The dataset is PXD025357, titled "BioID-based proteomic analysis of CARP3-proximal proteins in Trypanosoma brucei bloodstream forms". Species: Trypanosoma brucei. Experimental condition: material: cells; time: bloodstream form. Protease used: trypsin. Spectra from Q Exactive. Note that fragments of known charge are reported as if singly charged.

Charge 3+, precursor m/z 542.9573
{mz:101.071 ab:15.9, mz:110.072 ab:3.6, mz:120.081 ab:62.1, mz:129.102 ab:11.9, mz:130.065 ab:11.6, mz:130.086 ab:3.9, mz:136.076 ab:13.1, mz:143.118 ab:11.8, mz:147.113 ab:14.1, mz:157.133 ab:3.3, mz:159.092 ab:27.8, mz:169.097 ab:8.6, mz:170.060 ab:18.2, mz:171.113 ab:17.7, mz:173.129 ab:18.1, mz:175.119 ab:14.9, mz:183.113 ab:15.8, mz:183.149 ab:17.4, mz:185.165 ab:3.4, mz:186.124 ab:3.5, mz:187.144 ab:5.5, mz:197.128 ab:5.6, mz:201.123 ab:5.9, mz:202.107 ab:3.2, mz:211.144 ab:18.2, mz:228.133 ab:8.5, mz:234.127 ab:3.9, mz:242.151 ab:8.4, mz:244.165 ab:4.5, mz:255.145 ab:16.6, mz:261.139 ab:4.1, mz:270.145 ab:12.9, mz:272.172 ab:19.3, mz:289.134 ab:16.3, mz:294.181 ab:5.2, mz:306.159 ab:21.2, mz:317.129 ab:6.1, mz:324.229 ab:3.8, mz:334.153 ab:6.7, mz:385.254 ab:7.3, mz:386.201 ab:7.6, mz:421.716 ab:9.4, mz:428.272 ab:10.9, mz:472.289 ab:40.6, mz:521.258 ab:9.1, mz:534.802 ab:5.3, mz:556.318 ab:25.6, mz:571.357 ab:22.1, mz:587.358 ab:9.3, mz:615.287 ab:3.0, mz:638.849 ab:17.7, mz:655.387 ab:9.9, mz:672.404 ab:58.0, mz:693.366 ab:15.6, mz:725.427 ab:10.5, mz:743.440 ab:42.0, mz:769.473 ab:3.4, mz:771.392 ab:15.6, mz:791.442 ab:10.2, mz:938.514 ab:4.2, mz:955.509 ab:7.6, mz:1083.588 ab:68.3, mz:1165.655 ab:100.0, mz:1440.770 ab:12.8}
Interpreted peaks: y1 +R (175.119), y2 +P (272.172), y3 +R (428.272), y6 +PMD (771.392), y6²⁺ (386.201), y7²⁺ +A (421.716), y8 +L (955.509), y9²⁺ +I (534.802), y10 +P (1165.655), y12 +FQ (1440.770), b2 +WF (334.153), y2-NH3 (255.145), y11-NH3²⁺ (638.849), a2 (306.159), internal PIL (324.229), immonium Q (101.071), immonium F (120.081), immonium W (159.092)
Peptide: WFQPILAPMDRPR (confident, 99%)
Modifications: none; Calculated monoisotopic mass: 1625.8501 Da; Precursor mass error: +0.0 ppm; Explained intensity: 38%; Bond coverage: 10 of 12; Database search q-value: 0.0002; From protein: Post-transcriptional regulator MKT1L (MKT1L, Q38C92); Location: 800-812; Species: Trypanosoma brucei; Observed mass: 1625.850 Da